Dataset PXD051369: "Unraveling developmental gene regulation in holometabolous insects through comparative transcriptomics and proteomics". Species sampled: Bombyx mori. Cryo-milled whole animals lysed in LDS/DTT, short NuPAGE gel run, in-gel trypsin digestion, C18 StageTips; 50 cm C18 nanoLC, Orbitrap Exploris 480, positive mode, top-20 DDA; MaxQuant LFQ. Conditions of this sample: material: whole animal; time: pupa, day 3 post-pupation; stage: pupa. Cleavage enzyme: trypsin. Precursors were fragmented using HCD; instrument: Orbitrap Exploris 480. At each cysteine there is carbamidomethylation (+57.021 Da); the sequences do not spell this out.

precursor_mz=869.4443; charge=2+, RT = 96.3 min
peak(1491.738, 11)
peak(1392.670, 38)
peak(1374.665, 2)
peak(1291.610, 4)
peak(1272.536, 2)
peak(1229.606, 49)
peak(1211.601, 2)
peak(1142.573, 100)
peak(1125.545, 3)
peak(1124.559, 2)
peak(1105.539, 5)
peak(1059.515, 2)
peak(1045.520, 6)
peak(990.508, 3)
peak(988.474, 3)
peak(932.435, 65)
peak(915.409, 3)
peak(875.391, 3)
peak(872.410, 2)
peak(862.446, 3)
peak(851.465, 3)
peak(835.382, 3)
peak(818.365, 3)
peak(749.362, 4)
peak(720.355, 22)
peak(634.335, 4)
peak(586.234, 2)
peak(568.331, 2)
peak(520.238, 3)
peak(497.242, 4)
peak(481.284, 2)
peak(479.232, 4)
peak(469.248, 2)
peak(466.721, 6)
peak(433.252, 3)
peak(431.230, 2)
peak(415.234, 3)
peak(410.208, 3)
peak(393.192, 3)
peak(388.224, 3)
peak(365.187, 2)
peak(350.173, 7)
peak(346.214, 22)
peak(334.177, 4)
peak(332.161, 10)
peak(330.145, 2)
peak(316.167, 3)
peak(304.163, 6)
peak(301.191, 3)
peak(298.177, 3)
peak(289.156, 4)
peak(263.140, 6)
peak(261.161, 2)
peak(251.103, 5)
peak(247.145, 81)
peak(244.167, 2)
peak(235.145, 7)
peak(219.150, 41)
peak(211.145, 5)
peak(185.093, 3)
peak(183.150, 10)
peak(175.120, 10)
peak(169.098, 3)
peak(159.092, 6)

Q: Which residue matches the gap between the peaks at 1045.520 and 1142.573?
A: Peak-to-peak difference 97.053; matches proline (P), residue mass 97.053.

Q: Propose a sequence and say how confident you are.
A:
1. VFVYSPIPDSLSEER - 0.90

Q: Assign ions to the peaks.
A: 1142.57 -> y10; 247.15 -> b2; 932.44 -> y8; 1229.61 -> y11; 219.15 -> a2; 1392.67 -> y12; 346.21 -> b3; 720.36 -> y6; 1491.74 -> y13; 183.15 -> internal PI-28; 332.16 -> internal VYS-18; 175.12 -> y1; 235.15 -> internal VY-28; 350.17 -> internal VYS; 263.14 -> internal VY; 466.72 -> y8^2; 304.16 -> y2; 1045.52 -> y9; 251.10 -> internal YS; 211.15 -> internal PI; 497.24 -> internal FVYS; 915.41 -> y8-17; 185.09 -> internal SP; 410.21 -> internal FVY; 298.18 -> internal SPI; 1125.55 -> y10-17; 520.24 -> y4; 835.38 -> y7; 1374.67 -> y12-18; 1124.56 -> y10-18; 1211.60 -> y11-18
Probable second peptide in the scan: YTEHSTVGLAQQWDQLDQLSMR, 3+, precursor 869.42. Ions: 393.19 -> y3; 634.34 -> y5; 749.36 -> y6; 818.37 -> b7; 862.45 -> y7; 875.39 -> b8; 988.47 -> b9; 990.51 -> y8; 1059.52 -> b10; 1105.54 -> y9; 1291.61 -> y10